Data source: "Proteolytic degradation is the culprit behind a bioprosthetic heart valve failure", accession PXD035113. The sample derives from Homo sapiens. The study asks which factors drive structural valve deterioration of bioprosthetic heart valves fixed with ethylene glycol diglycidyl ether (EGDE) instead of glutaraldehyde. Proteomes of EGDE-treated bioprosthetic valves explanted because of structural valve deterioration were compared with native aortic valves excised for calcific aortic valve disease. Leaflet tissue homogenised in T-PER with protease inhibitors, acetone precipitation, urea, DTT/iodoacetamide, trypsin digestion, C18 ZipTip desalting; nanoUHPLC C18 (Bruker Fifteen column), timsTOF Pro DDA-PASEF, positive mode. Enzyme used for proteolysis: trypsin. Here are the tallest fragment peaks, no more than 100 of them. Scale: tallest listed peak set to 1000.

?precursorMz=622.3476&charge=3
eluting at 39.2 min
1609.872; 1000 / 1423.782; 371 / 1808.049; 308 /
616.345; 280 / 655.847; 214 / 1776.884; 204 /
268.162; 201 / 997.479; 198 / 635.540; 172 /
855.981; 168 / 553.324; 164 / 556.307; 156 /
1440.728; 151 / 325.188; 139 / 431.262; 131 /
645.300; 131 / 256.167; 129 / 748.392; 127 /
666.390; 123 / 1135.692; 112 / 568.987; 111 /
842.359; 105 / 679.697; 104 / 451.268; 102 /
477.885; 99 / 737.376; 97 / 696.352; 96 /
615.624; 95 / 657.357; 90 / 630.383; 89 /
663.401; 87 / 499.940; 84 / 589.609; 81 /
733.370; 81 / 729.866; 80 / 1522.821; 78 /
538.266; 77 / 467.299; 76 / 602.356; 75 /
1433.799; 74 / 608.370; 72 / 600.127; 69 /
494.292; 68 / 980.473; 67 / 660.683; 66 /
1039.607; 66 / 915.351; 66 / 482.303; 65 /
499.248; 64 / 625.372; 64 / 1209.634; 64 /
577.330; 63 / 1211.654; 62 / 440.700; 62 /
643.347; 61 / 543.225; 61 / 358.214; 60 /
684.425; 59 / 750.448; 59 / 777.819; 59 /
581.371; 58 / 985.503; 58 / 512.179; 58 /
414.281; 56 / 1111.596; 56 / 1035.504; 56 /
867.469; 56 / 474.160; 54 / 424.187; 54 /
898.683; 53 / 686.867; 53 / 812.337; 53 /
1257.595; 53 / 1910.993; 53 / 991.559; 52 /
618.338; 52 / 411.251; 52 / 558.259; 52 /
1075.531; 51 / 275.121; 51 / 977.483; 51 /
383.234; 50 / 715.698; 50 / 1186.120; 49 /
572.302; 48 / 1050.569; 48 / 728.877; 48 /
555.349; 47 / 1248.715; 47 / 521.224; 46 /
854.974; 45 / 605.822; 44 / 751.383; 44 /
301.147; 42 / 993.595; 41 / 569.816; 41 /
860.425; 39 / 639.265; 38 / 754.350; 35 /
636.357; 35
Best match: [Carbamidomethyl]-VVSVLTVLHQDWLNGK
Confidence: more likely than not, 80%
Also possible: none of these (less likely, 20%)
Neutral mass: 1864.021 Da
Interpreted peaks: b2 at 256.167, y3-NH3 at 301.147, b3-H2O at 325.188, y4 at 431.262, TVLH internal at 451.268, y8++ at 499.248, b5 at 555.349, prec-H2O+++ at 616.345, y11++ at 655.847, y15++ at 854.974, y7 at 860.425, y8-NH3 at 980.473, y8 at 997.479, y10 at 1209.634, b11 at 1248.715, y12 at 1423.782, y13 at 1522.821, y14 at 1609.872